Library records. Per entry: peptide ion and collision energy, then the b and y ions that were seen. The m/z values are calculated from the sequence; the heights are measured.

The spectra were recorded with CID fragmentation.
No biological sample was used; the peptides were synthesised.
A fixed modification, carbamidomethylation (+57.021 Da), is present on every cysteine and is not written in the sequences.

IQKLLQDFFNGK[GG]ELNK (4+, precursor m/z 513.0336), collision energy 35
1. m/z: 242.150; Int: 14 (b2)
2. m/z: 261.156; Int: 12 (y2)
3. m/z: 298.710; Int: 3 (b5++)
4. m/z: 306.166; Int: 1 (y7+++)
5. m/z: 355.189; Int: 3 (y8+++)
6. m/z: 362.739; Int: 4 (b6++)
7. m/z: 370.245; Int: 2 (b3)
8. m/z: 373.214; Int: 9 (y5++)
9. m/z: 374.240; Int: 16 (y3)
10. m/z: 401.725; Int: 19 (y6++)
11. m/z: 420.253; Int: 10 (b7++)
12. m/z: 442.554; Int: 1 (y10+++)
13. m/z: 458.746; Int: 7 (y7++)
14. m/z: 483.329; Int: 7 (b4)
15. m/z: 485.241; Int: 71 (y11+++)
16. m/z: 493.787; Int: 10 (b8++)
17. m/z: 503.282; Int: 31 (y4)
18. m/z: 532.280; Int: 10 (y8++)
19. m/z: 559.298; Int: 5 (b13+++)
20. m/z: 560.630; Int: 2 (y13+++)
21. m/z: 567.321; Int: 8 (b9++)
22. m/z: 596.413; Int: 9 (b5)
23. m/z: 603.328; Int: 100 (y14+++)
24. m/z: 605.814; Int: 12 (y9++)
25. m/z: 624.343; Int: 9 (b10++)
26. m/z: 635.007; Int: 76 (b15+++)
27. m/z: 646.014; Int: 56 (y15+++)
28. m/z: 652.854; Int: 19 (b11++)
29. m/z: 663.328; Int: 22 (y10++)
30. m/z: 724.472; Int: 4 (b6)
31. m/z: 727.357; Int: 5 (y11++)
32. m/z: 745.420; Int: 7 (y5)
33. m/z: 783.899; Int: 5 (y12++)
34. m/z: 802.442; Int: 9 (y6)
35. m/z: 838.444; Int: 7 (b13++)
36. m/z: 839.499; Int: 4 (b7)
37. m/z: 840.441; Int: 6 (y13++)
38. m/z: 894.986; Int: 4 (b14++)
39. m/z: 916.485; Int: 4 (y7)
40. m/z: 952.007; Int: 1 (b15++)
41. m/z: 986.567; Int: 3 (b8)
42. m/z: 1063.553; Int: 2 (y8)

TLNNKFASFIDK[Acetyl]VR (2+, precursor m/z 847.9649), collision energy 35
1. m/z: 274.187; Int: 1 (y2)
2. m/z: 329.182; Int: 2 (b3)
3. m/z: 395.216; Int: 1 (b7++)
4. m/z: 443.225; Int: 4 (b4)
5. m/z: 444.293; Int: 21 (y3)
6. m/z: 559.320; Int: 14 (y4)
7. m/z: 571.320; Int: 6 (b5)
8. m/z: 626.856; Int: 5 (y10++)
9. m/z: 672.404; Int: 13 (y5)
10. m/z: 683.878; Int: 8 (y11++)
11. m/z: 718.388; Int: 17 (b6)
12. m/z: 740.899; Int: 28 (y12++)
13. m/z: 789.425; Int: 10 (b7)
14. m/z: 797.441; Int: 4 (y13++)
15. m/z: 819.472; Int: 20 (y6)
16. m/z: 876.457; Int: 4 (b8)
17. m/z: 906.504; Int: 44 (y7)
18. m/z: 977.541; Int: 74 (y8)
19. m/z: 1023.526; Int: 3 (b9)
20. m/z: 1124.610; Int: 100 (y9)
21. m/z: 1136.610; Int: 4 (b10)
22. m/z: 1251.637; Int: 12 (b11)
23. m/z: 1252.705; Int: 15 (y10)
24. m/z: 1366.748; Int: 4 (y11)
25. m/z: 1421.742; Int: 2 (b12)
26. m/z: 1480.791; Int: 2 (y12)
27. m/z: 1520.811; Int: 10 (b13)

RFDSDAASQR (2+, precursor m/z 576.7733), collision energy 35
1. m/z: 175.119; Int: 5 (y1)
2. m/z: 303.178; Int: 4 (y2)
3. m/z: 304.177; Int: 4 (b2)
4. m/z: 390.210; Int: 2 (y3)
5. m/z: 419.204; Int: 44 (b3)
6. m/z: 425.688; Int: 2 (b8++)
7. m/z: 461.247; Int: 3 (y4)
8. m/z: 506.236; Int: 2 (b4)
9. m/z: 532.284; Int: 100 (y5)
10. m/z: 621.263; Int: 81 (b5)
11. m/z: 647.311; Int: 3 (y6)
12. m/z: 692.300; Int: 7 (b6)
13. m/z: 734.343; Int: 46 (y7)
14. m/z: 763.337; Int: 15 (b7)
15. m/z: 849.370; Int: 8 (y8)
16. m/z: 850.369; Int: 8 (b8)
17. m/z: 978.428; Int: 10 (b9)
18. m/z: 996.438; Int: 11 (y9)

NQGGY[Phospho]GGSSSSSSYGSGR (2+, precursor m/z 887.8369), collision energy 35
1. m/z: 300.130; Int: 3 (b3)
2. m/z: 319.172; Int: 8 (y3)
3. m/z: 357.152; Int: 4 (b4)
4. m/z: 376.194; Int: 51 (y4)
5. m/z: 531.228; Int: 2 (y11++)
6. m/z: 539.257; Int: 40 (y5)
7. m/z: 559.739; Int: 1 (y12++)
8. m/z: 600.181; Int: 31 (b5)
9. m/z: 626.289; Int: 47 (y6)
10. m/z: 657.203; Int: 7 (b6)
11. m/z: 709.765; Int: 2 (y14++)
12. m/z: 713.321; Int: 47 (y7)
13. m/z: 714.224; Int: 16 (b7)
14. m/z: 738.275; Int: 9 (y15++)
15. m/z: 766.786; Int: 86 (y16++)
16. m/z: 800.353; Int: 51 (y8)
17. m/z: 801.256; Int: 20 (b8)
18. m/z: 830.815; Int: 34 (y17++)
19. m/z: 974.417; Int: 49 (y10)
20. m/z: 975.320; Int: 17 (b10)
21. m/z: 1061.449; Int: 31 (y11)
22. m/z: 1062.352; Int: 15 (b11)
23. m/z: 1118.471; Int: 27 (y12)
24. m/z: 1149.384; Int: 6 (b12)
25. m/z: 1175.492; Int: 100 (y13)
26. m/z: 1236.417; Int: 4 (b13)
27. m/z: 1399.480; Int: 11 (b14)
28. m/z: 1418.522; Int: 14 (y14)
29. m/z: 1456.501; Int: 4 (b15)
30. m/z: 1475.543; Int: 23 (y15)
31. m/z: 1532.565; Int: 77 (y16)
32. m/z: 1543.533; Int: 3 (b16)
33. m/z: 1600.555; Int: 1 (b17)

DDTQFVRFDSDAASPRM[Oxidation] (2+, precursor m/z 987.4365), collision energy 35
1. m/z: 419.207; Int: 1 (y3)
2. m/z: 483.203; Int: 1 (y9++)
3. m/z: 506.239; Int: 2 (y4)
4. m/z: 577.276; Int: 1 (y5)
5. m/z: 607.236; Int: 1 (b5)
6. m/z: 648.313; Int: 31 (y6)
7. m/z: 706.304; Int: 1 (b6)
8. m/z: 757.856; Int: 1 (y13++)
9. m/z: 821.886; Int: 1 (y14++)
10. m/z: 826.863; Int: 1 (b15++)
11. m/z: 850.372; Int: 25 (y8)
12. m/z: 862.405; Int: 3 (b7)
13. m/z: 872.410; Int: 100 (y15++)
14. m/z: 904.914; Int: 15 (b16++)
15. m/z: 929.923; Int: 40 (y16++)
16. m/z: 965.399; Int: 2 (y9)
17. m/z: 1009.474; Int: 3 (b8)
18. m/z: 1112.468; Int: 3 (y10)
19. m/z: 1124.501; Int: 41 (b9)
20. m/z: 1211.533; Int: 3 (b10)
21. m/z: 1326.560; Int: 59 (b11)
22. m/z: 1397.597; Int: 2 (b12)
23. m/z: 1468.634; Int: 3 (b13)
24. m/z: 1555.666; Int: 5 (b14)

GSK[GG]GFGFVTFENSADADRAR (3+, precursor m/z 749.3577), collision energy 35
1. m/z: 294.664; Int: 8 (y5++)
2. m/z: 352.178; Int: 2 (y6++)
3. m/z: 387.199; Int: 12 (b3)
4. m/z: 402.257; Int: 2 (y3)
5. m/z: 444.220; Int: 3 (b4)
6. m/z: 488.234; Int: 4 (y9++)
7. m/z: 552.755; Int: 3 (y10++)
8. m/z: 588.321; Int: 3 (y5)
9. m/z: 591.289; Int: 7 (b5)
10. m/z: 626.289; Int: 4 (y11++)
11. m/z: 636.306; Int: 1 (b11++)
12. m/z: 648.310; Int: 2 (b6)
13. m/z: 676.813; Int: 12 (y12++)
14. m/z: 693.328; Int: 2 (b12++)
15. m/z: 703.348; Int: 1 (y6)
16. m/z: 726.347; Int: 19 (y13++)
17. m/z: 736.844; Int: 2 (b13++)
18. m/z: 795.378; Int: 3 (b7)
19. m/z: 799.882; Int: 10 (y14++)
20. m/z: 828.392; Int: 36 (y15++)
21. m/z: 865.394; Int: 2 (b16++)
22. m/z: 894.447; Int: 3 (b8)
23. m/z: 901.926; Int: 22 (y16++)
24. m/z: 922.908; Int: 3 (b17++)
25. m/z: 930.437; Int: 100 (y17++)
26. m/z: 975.460; Int: 3 (y9)
27. m/z: 995.495; Int: 2 (b9)
28. m/z: 1036.477; Int: 2 (b19++)
29. m/z: 1051.506; Int: 3 (y18++)

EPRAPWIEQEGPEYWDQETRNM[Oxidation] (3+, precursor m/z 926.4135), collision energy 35
1. m/z: 280.096; Int: 6 (y2)
2. m/z: 369.190; Int: 2 (b6++)
3. m/z: 383.204; Int: 4 (b3)
4. m/z: 397.677; Int: 4 (y6++)
5. m/z: 425.732; Int: 2 (b7++)
6. m/z: 436.197; Int: 37 (y3)
7. m/z: 454.241; Int: 4 (b4)
8. m/z: 455.190; Int: 2 (y7++)
9. m/z: 490.253; Int: 4 (b8++)
10. m/z: 537.245; Int: 33 (y4)
11. m/z: 548.230; Int: 6 (y8++)
12. m/z: 551.294; Int: 4 (b5)
13. m/z: 554.283; Int: 8 (b9++)
14. m/z: 618.804; Int: 8 (b10++)
15. m/z: 629.761; Int: 8 (y9++)
16. m/z: 647.315; Int: 22 (b11++)
17. m/z: 666.288; Int: 31 (y5)
18. m/z: 694.283; Int: 6 (y10++)
19. m/z: 695.841; Int: 6 (b12++)
20. m/z: 737.373; Int: 22 (b6)
21. m/z: 742.809; Int: 67 (y11++)
22. m/z: 760.362; Int: 14 (b13++)
23. m/z: 771.320; Int: 55 (y12++)
24. m/z: 794.346; Int: 100 (y6)
25. m/z: 835.841; Int: 37 (y13++)
26. m/z: 841.894; Int: 31 (b14++)
27. m/z: 850.457; Int: 39 (b7)
28. m/z: 899.870; Int: 43 (y14++)
29. m/z: 909.373; Int: 73 (y7)
30. m/z: 934.934; Int: 6 (b15++)
31. m/z: 964.392; Int: 31 (y15++)
32. m/z: 979.500; Int: 18 (b8)
33. m/z: 992.447; Int: 12 (b16++)
34. m/z: 1020.934; Int: 12 (y16++)
35. m/z: 1056.477; Int: 12 (b17++)
36. m/z: 1095.452; Int: 73 (y8)
37. m/z: 1107.558; Int: 14 (b9)
38. m/z: 1113.974; Int: 6 (y17++)
39. m/z: 1120.998; Int: 31 (b18++)
40. m/z: 1162.500; Int: 35 (y18++)
41. m/z: 1171.522; Int: 14 (b19++)
42. m/z: 1198.018; Int: 6 (y19++)
43. m/z: 1236.601; Int: 29 (b10)
44. m/z: 1249.572; Int: 82 (b20++)
45. m/z: 1258.516; Int: 35 (y9)
46. m/z: 1276.069; Int: 41 (y20++)
47. m/z: 1293.622; Int: 37 (b11)
48. m/z: 1306.594; Int: 39 (b21++)
49. m/z: 1484.611; Int: 16 (y11)
50. m/z: 1519.718; Int: 4 (b13)
51. m/z: 1541.633; Int: 18 (y12)
52. m/z: 1670.675; Int: 4 (y13)
53. m/z: 1682.781; Int: 2 (b14)

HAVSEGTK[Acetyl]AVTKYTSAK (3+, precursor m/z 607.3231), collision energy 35
1. m/z: 209.103; Int: 14 (b2)
2. m/z: 305.182; Int: 1 (y3)
3. m/z: 308.172; Int: 5 (b3)
4. m/z: 341.661; Int: 1 (b7++)
5. m/z: 395.204; Int: 2 (b4)
6. m/z: 399.721; Int: 4 (y7++)
7. m/z: 406.230; Int: 3 (y4)
8. m/z: 426.714; Int: 4 (b8++)
9. m/z: 449.256; Int: 54 (y8++)
10. m/z: 462.233; Int: 6 (b9++)
11. m/z: 484.774; Int: 4 (y9++)
12. m/z: 511.767; Int: 2 (b10++)
13. m/z: 524.246; Int: 3 (b5)
14. m/z: 562.291; Int: 4 (b11++)
15. m/z: 569.293; Int: 13 (y5)
16. m/z: 569.827; Int: 6 (y10++)
17. m/z: 581.268; Int: 4 (b6)
18. m/z: 626.338; Int: 1 (b12++)
19. m/z: 648.862; Int: 11 (y12++)
20. m/z: 682.315; Int: 4 (b7)
21. m/z: 697.388; Int: 7 (y6)
22. m/z: 707.870; Int: 2 (b13++)
23. m/z: 713.383; Int: 7 (y13++)
24. m/z: 756.899; Int: 42 (y14++)
25. m/z: 758.394; Int: 10 (b14++)
26. m/z: 798.436; Int: 20 (y7)
27. m/z: 801.910; Int: 2 (b15++)
28. m/z: 806.433; Int: 100 (y15++)
29. m/z: 837.428; Int: 9 (b16++)
30. m/z: 841.952; Int: 50 (y16++)
31. m/z: 852.421; Int: 6 (b8)
32. m/z: 897.504; Int: 11 (y8)
33. m/z: 923.458; Int: 16 (b9)
34. m/z: 968.541; Int: 11 (y9)
35. m/z: 1022.527; Int: 6 (b10)
36. m/z: 1123.574; Int: 2 (b11)
37. m/z: 1138.647; Int: 2 (y10)

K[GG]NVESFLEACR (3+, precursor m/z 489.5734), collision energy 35
1. m/z: 175.119; Int: 5 (y1)
2. m/z: 268.118; Int: 6 (y4++)
3. m/z: 324.660; Int: 40 (y5++)
4. m/z: 335.150; Int: 12 (y2)
5. m/z: 336.669; Int: 2 (b5++)
6. m/z: 357.188; Int: 2 (b2)
7. m/z: 398.195; Int: 9 (y6++)
8. m/z: 406.187; Int: 57 (y3)
9. m/z: 410.203; Int: 13 (b6++)
10. m/z: 441.711; Int: 7 (y7++)
11. m/z: 456.257; Int: 4 (b3)
12. m/z: 466.745; Int: 100 (b7++)
13. m/z: 506.232; Int: 2 (y8++)
14. m/z: 531.267; Int: 53 (b8++)
15. m/z: 535.229; Int: 95 (y4)
16. m/z: 555.766; Int: 2 (y9++)
17. m/z: 566.785; Int: 17 (b9++)
18. m/z: 585.299; Int: 6 (b4)
19. m/z: 646.801; Int: 5 (b10++)
20. m/z: 648.313; Int: 24 (y5)
21. m/z: 672.331; Int: 6 (b5)
22. m/z: 795.382; Int: 1 (y6)
23. m/z: 819.400; Int: 27 (b6)
24. m/z: 882.414; Int: 1 (y7)
25. m/z: 932.484; Int: 6 (b7)